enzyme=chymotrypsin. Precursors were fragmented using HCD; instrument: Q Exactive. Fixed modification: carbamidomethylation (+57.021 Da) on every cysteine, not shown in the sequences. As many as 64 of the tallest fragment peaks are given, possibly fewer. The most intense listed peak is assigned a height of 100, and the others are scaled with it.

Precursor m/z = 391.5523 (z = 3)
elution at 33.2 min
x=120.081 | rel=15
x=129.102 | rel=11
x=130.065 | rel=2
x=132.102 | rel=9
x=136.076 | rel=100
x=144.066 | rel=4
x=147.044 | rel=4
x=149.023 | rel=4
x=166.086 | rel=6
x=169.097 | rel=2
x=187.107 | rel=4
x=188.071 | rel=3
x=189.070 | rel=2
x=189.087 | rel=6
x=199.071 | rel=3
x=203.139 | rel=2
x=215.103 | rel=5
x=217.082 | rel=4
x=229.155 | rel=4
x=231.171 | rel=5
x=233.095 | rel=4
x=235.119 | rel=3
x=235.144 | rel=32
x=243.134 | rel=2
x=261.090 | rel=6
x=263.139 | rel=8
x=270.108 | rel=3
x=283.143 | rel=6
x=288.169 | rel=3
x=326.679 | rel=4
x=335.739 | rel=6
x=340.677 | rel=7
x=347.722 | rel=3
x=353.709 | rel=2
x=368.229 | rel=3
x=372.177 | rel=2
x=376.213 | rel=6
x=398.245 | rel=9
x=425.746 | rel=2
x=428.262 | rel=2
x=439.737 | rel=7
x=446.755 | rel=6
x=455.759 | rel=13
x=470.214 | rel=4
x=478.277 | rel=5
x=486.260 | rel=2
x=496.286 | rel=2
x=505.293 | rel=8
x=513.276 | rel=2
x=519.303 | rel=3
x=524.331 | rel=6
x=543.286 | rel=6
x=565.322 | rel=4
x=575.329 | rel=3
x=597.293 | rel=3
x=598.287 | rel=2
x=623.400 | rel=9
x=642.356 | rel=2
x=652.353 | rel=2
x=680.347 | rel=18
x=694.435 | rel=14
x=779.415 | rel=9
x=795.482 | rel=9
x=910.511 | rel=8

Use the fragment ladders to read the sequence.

The precursor has m/z 391.5523 and charge 3+, which gives a neutral mass of 1171.635 Da.

y ladder from the C-terminus, baseline water + proton = 19.018:
y1 132.102: +113.084 = L/I
y2 231.171: +99.069 = V
y3 368.229: +137.058 = H
y4 524.331: +156.102 = R
y5 623.400: +99.069 = V
y6 694.435: +71.035 = A
y7 795.482: +101.047 = T
y8 910.511: +115.029 = D
From the last y ion up to MH+: 262.13 = possibly V + Y (order not shown)

Combined: {262.13}DTAVRHVL. These steps give only the mass of each gap. Each L may be isoleucine.

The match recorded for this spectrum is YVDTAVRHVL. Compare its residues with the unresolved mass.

YV accounts for the 262.13 gap (calc. 262.132).
The peptide's calculated mass is 1171.635 Da.

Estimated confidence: firm, 99%
Marked peaks: 132.102 -> y1, 136.076 -> Imm-Y, 187.107 -> internal VD-CO, 189.087 -> internal DT-CO, 199.071 -> internal DT-H2O, 215.103 -> internal VD, 217.082 -> internal DT, 231.171 -> y2, 235.144 -> a2, 263.139 -> b2, 347.722 -> y6++, 368.229 -> y3, 398.245 -> y7++, 428.262 -> internal TAVR, 446.755 -> y8-H2O++, 455.759 -> y8++, 496.286 -> y9-H2O++, 505.293 -> y9++, 524.331 -> y4, 623.400 -> y5, 694.435 -> y6, 795.482 -> y7, 910.511 -> y8